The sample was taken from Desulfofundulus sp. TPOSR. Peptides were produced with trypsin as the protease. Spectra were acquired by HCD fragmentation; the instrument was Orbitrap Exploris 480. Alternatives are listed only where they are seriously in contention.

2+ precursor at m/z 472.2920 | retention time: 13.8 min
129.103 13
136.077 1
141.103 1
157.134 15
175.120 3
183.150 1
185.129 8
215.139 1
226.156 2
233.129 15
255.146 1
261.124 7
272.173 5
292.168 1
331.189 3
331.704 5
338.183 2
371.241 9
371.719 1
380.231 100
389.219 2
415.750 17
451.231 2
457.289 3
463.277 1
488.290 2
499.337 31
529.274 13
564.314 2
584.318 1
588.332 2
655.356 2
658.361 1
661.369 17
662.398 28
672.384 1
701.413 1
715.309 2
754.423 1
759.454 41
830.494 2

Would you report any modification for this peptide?
No reportable modification.

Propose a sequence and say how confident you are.
LAPYKVPR
Certainty: near certain

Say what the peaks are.
ion	m/z
imm(Y)	136.077
a2+	157.134
y1+	175.120
b2+	185.129
internal PY-CO	233.129
y2-NH3+	255.146
internal PY	261.124
y2+	272.173
internal YK	292.168
y5++	331.704
y3+	371.241
y6-NH3++	371.719
y6++	380.231
internal PYK	389.219
y7++	415.750
internal PYKV	488.290
y4+	499.337
y5+	662.398
y6+	759.454
y7+	830.494
Probably co-isolated: VASRDPKPIFER/3 at m/z 472.27, with y3+ 451.231, b5+ 529.274, y4+ 564.314, y5+ 661.369, b7+ 754.423